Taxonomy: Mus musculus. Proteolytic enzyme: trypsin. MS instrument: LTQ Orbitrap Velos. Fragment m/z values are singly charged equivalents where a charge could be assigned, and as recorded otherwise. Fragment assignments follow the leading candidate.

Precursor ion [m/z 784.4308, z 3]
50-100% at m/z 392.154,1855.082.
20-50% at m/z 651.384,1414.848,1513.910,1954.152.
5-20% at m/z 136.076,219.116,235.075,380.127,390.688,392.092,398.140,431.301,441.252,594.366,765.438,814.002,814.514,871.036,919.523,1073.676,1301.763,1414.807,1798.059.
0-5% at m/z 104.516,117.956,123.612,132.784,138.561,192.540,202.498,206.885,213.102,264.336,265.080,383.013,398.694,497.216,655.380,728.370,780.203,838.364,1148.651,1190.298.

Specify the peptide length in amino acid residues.
A total of 17 residues.

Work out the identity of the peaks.
136.08 is imm Y | 235.08 is internal SM[+15.9949] | 380.13 is b3-H2O | 398.14 is b3 | 431.30 is y3 2+ | 497.22 is b4 | 594.37 is y6 2+ | 651.38 is y7 2+ | 814.00 is y10 2+ | 871.04 is y11 2+ | 919.52 is y13-NH3 2+ | 1073.68 is y5 | 1301.76 is y7 | 1414.85 is y8 | 1513.91 is y9 | 1798.06 is y12 | 1855.08 is y13 | 1954.15 is y14

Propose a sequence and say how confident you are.
YSM[+15.9949]VGGNLVINNPDK[+229.1629]QK[+229.1629] - almost certain

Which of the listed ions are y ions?
y3, y5, y6, y7, y8, y9, y10, y11, y12, y13 and y14.